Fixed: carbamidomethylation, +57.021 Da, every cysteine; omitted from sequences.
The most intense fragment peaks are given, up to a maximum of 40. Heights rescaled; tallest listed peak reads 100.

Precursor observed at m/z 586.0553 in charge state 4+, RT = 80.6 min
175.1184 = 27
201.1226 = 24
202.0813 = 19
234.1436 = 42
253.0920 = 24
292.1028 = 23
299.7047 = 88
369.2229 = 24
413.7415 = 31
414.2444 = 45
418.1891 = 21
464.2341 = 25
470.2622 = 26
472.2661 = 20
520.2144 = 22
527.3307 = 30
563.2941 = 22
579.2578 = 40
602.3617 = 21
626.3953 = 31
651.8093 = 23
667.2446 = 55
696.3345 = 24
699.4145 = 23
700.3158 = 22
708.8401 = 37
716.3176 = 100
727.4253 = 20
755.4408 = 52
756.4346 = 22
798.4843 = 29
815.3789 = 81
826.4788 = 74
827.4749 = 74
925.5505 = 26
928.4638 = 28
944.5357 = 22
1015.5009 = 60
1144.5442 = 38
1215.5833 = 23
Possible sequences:
  RKEIVEAVNSAESIVHDTESK [almost certain]
Calculated monoisotopic mass: 2340.1921 Da | Organism: Mytilus edulis | Measured neutral mass: 2340.192 Da
Assigned peaks:
175.1184 = 27 (unassigned)
201.1226 = 24 (int. SI)
202.0813 = 19 (int. NS)
234.1436 = 42 (y2)
253.0920 = 24 (int. HD)
292.1028 = 23 (unassigned)
299.7047 = 88 (unassigned)
369.2229 = 24 (b6-H2O 2+)
413.7415 = 31 (b7 2+)
414.2444 = 45 (b3)
418.1891 = 21 (unassigned)
464.2341 = 25 (y4)
470.2622 = 26 (unassigned)
472.2661 = 20 (unassigned)
520.2144 = 22 (unassigned)
527.3307 = 30 (b4)
563.2941 = 22 (unassigned)
579.2578 = 40 (y5)
602.3617 = 21 (unassigned)
626.3953 = 31 (b5)
651.8093 = 23 (y12 2+)
667.2446 = 55 (unassigned)
696.3345 = 24 (unassigned)
699.4145 = 23 (unassigned)
700.3158 = 22 (y13-NH3 2+)
708.8401 = 37 (y13 2+)
716.3176 = 100 (y6)
727.4253 = 20 (unassigned)
755.4408 = 52 (b6)
756.4346 = 22 (unassigned)
798.4843 = 29 (a7)
815.3789 = 81 (y7)
826.4788 = 74 (b7)
827.4749 = 74 (b7 13C)
925.5505 = 26 (b8)
928.4638 = 28 (y8)
944.5357 = 22 (unassigned)
1015.5009 = 60 (y9)
1144.5442 = 38 (y10)
1215.5833 = 23 (y11)

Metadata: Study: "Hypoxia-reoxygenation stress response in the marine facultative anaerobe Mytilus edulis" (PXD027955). The material is from Mytilus edulis. Peptides were produced with trypsin as the protease. Mass spectrometer: Q Exactive.